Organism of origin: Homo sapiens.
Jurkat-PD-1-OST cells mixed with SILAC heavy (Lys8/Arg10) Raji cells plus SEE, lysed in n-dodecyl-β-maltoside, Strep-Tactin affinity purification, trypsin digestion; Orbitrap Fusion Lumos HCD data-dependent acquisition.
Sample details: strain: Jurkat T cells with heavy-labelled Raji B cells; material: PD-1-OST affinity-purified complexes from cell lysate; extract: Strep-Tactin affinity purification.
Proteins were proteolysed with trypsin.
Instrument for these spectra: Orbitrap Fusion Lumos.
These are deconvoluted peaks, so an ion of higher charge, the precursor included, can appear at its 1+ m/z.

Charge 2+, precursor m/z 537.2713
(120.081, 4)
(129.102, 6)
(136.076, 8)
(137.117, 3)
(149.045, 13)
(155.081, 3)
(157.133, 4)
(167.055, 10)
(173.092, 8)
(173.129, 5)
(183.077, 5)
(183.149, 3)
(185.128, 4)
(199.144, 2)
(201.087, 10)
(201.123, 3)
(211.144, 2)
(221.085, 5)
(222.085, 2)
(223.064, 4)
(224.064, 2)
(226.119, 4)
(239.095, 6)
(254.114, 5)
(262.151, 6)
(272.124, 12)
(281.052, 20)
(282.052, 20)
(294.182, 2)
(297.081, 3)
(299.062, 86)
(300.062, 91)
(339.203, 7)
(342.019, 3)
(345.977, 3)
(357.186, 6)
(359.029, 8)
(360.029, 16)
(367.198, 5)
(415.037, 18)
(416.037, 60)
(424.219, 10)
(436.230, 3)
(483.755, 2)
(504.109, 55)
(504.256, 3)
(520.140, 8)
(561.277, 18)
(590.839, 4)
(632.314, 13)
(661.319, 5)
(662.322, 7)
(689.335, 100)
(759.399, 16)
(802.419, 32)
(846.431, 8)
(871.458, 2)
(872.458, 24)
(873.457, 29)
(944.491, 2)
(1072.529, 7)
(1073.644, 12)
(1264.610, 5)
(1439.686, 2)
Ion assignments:
Imm-F	120.081
y1-H2O	137.117
a2	173.092
b2-H2O	183.077
b2	201.087
b3-H2O	254.114
b3	272.124
y3	357.186
b4-H2O	367.198
b5-H2O	424.219
y4	504.256
y5	561.277
y6	632.314
y7	689.335
y8	802.419
y9	873.457
y10	944.491
Likeliest peptide: EAALGAGFSDK[+8.0142]
Est. probability: 0.99
Formula: C40[13C]6H72N10[15N]2O17 | Mass error: +0.0 ppm | Bond coverage: 8 of 10 | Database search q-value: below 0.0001 | Source protein: Trifunctional enzyme subunit beta, mitochondrial (HADHB, P55084) | Neutral mass: 1072.528 Da | Stretches of unproven order: S9-K11